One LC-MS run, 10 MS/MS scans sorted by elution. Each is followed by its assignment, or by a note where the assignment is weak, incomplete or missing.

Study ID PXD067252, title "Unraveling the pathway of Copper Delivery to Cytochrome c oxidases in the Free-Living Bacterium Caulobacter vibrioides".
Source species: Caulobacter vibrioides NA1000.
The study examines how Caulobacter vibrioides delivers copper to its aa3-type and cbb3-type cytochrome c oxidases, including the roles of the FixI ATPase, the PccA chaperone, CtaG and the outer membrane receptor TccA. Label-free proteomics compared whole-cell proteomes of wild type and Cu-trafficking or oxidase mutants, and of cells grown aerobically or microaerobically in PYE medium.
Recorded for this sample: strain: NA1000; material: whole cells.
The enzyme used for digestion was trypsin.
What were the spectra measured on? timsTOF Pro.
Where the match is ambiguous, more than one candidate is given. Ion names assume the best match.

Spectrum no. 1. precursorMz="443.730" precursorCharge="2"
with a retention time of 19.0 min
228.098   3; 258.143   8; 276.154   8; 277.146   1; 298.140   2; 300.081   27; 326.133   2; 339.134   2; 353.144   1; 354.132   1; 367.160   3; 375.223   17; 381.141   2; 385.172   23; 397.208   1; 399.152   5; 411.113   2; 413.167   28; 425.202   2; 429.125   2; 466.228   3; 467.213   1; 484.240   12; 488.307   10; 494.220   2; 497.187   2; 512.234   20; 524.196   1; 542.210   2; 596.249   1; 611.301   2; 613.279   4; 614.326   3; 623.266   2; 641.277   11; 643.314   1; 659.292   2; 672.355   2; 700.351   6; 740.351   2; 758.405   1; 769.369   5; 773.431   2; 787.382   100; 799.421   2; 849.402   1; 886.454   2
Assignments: none
Assignment: no reliable match

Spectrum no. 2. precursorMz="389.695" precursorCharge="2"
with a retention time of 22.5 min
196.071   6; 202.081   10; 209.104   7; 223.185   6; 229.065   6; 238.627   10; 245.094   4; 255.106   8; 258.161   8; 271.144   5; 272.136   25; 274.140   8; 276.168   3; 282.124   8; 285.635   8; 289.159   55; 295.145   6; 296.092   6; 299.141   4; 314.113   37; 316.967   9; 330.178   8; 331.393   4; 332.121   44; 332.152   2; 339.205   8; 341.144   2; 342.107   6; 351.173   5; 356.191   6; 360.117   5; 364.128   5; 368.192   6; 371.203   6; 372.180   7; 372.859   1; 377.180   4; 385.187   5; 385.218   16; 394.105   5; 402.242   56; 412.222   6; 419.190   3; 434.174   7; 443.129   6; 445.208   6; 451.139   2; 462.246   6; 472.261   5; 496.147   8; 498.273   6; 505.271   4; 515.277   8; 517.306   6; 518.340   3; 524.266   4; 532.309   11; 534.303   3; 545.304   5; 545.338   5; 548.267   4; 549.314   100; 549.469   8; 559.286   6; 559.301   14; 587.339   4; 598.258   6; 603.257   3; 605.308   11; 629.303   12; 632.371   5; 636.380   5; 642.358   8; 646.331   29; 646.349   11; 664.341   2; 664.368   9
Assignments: none
Assignment: unassigned

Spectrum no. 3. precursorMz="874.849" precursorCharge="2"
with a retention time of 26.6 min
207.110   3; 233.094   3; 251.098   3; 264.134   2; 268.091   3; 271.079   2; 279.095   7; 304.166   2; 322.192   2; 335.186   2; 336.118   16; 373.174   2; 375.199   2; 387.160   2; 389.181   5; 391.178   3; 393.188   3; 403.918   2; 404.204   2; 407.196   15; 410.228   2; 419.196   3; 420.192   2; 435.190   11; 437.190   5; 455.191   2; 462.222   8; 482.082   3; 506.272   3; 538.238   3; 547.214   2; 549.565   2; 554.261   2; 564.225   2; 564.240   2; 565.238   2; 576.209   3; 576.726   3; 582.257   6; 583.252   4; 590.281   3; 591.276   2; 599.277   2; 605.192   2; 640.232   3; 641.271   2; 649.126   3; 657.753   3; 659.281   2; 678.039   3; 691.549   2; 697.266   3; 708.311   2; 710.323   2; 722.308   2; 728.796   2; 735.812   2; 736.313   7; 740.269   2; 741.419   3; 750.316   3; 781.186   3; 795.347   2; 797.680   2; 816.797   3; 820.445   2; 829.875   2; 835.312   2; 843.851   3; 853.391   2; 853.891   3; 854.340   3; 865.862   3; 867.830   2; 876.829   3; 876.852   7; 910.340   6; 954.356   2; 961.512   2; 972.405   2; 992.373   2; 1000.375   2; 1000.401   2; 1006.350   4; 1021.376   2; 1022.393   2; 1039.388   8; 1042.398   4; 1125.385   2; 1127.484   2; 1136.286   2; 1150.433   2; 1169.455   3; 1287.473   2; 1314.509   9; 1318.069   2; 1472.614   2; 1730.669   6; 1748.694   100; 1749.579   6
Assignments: none
Assignment: not identified

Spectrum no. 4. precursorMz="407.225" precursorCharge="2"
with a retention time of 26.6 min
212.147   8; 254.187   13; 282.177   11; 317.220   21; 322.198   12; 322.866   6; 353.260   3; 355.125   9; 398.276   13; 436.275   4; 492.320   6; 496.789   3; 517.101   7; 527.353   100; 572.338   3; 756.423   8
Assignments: {"y3": 317.22, "y5": 527.35, "y8": 756.42}
Assignment: GGGDPLGLK, favoured

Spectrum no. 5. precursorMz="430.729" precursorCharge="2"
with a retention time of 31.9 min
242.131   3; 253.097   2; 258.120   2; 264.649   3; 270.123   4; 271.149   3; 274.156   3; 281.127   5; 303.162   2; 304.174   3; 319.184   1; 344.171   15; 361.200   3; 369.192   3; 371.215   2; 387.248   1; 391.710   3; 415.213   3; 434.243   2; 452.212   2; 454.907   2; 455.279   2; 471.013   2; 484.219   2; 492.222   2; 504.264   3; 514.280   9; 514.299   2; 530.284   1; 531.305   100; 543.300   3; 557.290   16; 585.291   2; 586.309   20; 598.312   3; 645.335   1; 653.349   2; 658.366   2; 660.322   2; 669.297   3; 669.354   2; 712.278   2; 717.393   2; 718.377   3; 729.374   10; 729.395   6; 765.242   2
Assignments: none
Assignment: no confident match

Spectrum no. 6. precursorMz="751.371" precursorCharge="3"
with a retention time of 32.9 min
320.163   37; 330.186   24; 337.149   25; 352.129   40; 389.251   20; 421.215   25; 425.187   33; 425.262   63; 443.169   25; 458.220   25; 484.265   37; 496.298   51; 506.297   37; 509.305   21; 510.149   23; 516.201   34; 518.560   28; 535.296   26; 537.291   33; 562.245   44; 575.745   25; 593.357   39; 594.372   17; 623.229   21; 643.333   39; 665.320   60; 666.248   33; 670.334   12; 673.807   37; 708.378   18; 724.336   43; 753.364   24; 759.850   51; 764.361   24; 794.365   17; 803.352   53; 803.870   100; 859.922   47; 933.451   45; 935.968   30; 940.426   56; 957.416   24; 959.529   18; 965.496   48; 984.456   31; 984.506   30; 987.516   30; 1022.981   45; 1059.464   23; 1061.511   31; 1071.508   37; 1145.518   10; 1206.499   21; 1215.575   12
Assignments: none
Assignment: no confident match

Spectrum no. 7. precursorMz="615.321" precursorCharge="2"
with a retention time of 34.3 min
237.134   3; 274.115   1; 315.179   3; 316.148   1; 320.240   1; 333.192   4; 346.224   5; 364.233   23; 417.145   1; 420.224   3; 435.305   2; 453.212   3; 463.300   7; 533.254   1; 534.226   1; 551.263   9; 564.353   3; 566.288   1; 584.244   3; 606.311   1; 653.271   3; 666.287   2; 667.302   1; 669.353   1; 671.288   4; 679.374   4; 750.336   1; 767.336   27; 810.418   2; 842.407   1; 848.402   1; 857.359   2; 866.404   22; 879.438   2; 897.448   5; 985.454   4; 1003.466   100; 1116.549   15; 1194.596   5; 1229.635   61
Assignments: none
Assignment: unidentified

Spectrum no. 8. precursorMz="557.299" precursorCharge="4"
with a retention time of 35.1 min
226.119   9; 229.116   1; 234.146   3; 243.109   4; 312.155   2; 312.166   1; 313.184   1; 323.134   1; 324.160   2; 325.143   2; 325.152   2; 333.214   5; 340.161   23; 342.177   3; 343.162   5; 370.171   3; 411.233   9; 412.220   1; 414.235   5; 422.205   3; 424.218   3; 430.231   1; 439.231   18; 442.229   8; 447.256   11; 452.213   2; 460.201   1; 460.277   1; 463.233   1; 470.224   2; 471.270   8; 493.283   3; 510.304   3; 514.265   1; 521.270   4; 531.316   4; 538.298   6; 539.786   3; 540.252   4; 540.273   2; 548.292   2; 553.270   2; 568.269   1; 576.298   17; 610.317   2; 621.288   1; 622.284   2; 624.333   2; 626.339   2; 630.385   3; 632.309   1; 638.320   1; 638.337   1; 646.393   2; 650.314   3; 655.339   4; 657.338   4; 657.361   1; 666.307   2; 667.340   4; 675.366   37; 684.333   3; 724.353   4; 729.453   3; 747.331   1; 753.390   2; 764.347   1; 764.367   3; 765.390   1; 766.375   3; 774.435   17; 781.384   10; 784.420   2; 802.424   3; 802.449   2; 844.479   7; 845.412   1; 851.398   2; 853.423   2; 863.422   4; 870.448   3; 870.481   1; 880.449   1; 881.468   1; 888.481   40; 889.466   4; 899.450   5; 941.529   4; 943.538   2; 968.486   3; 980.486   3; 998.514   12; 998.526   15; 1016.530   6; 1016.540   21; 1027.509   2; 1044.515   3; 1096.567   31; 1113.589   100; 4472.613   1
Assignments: none
Assignment: not identified
Part of the spectrum fits: ATPDVVAELAK [z=2] - y4 460.28, y5 531.32, y6 630.39, y7 729.45, y8 844.48, y9 941.53

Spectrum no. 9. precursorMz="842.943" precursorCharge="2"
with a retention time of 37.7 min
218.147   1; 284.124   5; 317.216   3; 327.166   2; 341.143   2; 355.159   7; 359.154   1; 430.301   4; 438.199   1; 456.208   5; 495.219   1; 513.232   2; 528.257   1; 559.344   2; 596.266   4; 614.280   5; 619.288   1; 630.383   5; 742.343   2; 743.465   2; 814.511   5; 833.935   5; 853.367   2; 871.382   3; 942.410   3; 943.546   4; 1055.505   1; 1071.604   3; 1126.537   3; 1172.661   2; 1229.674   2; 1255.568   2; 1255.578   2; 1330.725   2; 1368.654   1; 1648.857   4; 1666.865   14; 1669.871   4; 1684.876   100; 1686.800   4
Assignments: none
Assignment: unknown

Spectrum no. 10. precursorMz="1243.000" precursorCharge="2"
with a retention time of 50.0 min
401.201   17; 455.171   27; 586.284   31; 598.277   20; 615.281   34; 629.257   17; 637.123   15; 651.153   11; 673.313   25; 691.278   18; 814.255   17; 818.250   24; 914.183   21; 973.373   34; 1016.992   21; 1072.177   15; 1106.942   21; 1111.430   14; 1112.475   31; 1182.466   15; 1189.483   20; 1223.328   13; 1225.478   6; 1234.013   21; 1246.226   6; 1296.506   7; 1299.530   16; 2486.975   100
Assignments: none
Assignment: none found